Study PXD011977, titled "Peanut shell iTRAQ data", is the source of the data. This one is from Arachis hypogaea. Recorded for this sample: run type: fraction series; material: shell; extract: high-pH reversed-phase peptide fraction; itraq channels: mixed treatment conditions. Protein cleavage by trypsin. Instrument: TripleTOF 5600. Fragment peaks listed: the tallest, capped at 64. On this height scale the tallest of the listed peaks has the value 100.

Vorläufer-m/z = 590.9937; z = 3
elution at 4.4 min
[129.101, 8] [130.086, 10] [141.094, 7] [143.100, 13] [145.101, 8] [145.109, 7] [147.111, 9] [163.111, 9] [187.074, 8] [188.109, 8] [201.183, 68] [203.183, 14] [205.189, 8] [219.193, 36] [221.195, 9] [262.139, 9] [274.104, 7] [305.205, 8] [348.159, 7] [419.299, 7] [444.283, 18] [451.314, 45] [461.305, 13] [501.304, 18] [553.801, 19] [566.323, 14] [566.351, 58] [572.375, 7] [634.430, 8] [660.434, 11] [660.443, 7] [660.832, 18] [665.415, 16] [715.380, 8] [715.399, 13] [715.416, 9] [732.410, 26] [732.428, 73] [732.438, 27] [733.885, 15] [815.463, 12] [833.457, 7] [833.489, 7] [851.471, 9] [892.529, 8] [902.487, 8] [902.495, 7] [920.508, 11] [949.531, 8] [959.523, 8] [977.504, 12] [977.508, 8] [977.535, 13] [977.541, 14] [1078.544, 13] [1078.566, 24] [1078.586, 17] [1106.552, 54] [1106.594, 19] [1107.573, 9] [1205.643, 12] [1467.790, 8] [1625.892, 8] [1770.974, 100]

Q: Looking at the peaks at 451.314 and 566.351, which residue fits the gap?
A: Peak-to-peak difference 115.037; matches aspartate (D), residue mass 115.027.

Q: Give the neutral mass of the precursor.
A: Neutral mass = 3 × (m/z − 1.00728) = 1769.959 Da.

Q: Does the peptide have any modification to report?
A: Yes, it carries an iTRAQ 8-plex tag on the N-terminus and an iTRAQ 8-plex tag on K11.

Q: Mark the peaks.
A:
- int(SGE), 274.10
- y1, 451.31
- b1, 461.31
- b2-NH3, 501.30
- b8 2+, 553.80
- y2, 566.35
- b10 2+, 660.83
- y3, 665.42
- b4-NH3, 715.40
- b4, 732.43
- b5-H2O, 815.46
- y5-H2O, 833.46
- b5, 833.49
- y5, 851.47
- b6-H2O, 902.50
- b6, 920.51
- a7, 949.53
- b7-H2O, 959.52
- b7, 977.54
- a8, 1078.59
- b8, 1106.59
- b9, 1205.64
- prec, 1770.97

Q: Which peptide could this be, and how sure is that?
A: (+304.21)-RGVDTSGEVDK(+304.21) (firm)

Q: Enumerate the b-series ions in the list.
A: b1, b4, b5, b6, b7, b8, b9 and b10.

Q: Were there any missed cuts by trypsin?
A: Number missed: 1, directly after R1.

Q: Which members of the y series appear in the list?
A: y1, y2, y3 and y5.

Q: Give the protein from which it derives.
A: Tyrosinase copper-binding domain-containing protein (Ahy_A03g011642, A0A445DRB1), residues 270 to 280.